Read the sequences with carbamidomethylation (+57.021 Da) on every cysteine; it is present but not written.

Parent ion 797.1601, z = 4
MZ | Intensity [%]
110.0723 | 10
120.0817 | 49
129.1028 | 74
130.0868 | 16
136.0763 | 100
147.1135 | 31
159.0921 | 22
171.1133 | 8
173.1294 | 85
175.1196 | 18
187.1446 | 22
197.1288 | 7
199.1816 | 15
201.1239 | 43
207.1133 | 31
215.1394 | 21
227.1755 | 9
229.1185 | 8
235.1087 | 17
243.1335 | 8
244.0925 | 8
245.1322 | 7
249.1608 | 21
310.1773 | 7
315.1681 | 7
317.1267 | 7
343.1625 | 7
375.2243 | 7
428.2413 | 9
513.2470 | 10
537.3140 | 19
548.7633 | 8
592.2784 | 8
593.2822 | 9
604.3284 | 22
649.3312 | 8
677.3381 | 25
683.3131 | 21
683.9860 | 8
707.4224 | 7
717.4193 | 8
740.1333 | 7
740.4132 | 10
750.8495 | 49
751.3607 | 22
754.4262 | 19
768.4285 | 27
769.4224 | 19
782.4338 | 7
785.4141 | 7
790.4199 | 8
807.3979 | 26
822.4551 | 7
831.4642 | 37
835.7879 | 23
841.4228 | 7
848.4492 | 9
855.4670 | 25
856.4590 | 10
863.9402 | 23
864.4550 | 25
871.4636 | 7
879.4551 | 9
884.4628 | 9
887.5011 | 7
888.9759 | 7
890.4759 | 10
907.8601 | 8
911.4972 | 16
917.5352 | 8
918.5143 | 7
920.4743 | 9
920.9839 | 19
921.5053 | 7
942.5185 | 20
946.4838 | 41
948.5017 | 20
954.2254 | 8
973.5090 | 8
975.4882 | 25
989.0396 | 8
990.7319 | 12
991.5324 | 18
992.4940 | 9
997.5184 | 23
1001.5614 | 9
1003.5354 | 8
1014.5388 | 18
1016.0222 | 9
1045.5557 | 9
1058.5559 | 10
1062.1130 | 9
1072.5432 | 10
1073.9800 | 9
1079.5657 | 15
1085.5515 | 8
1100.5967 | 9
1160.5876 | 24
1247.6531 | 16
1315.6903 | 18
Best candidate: NKDHGMLSAAASLGM[Oxidation]ILLWDVDGGLTQIDK
Probability correct: 0.99
Chemical formula: C138H225N37O45S2 | Mass error: +6.8 ppm | Matched intensity: 31% | Bond coverage: 17 of 29 | Protein: 26S proteasome non-ATPase regulatory subunit 2 (PSMD2, Q13200) | Taxon: Homo sapiens
Peaks accounted for: 110.0723 (immonium H); 129.1028 (y1-H2O); 130.0868 (y1-NH3); 147.1135 (y1); 159.0921 (immonium W); 343.1625 (DGGL internal); 375.2243 (y3); 513.2470 (b10++); 548.7633 (b11++); 592.2784 (b12++); 604.3284 (y5); 677.3381 (b14++); 717.4193 (y6); 750.8495 (b15++); 807.3979 (b16++); 831.4642 (y8); 863.9402 (b17++); 920.4743 (b18++); 920.9839 (b18++ iso1); 946.4838 (y9); 975.4882 (b28+++); 1045.5557 (y10); 1072.5432 (y20-NH3++); 1160.5876 (y11)

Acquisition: In terms of species, the sample is from Homo sapiens. Proteins were subjected to digestion with trypsin. Fragmentation was done with HCD.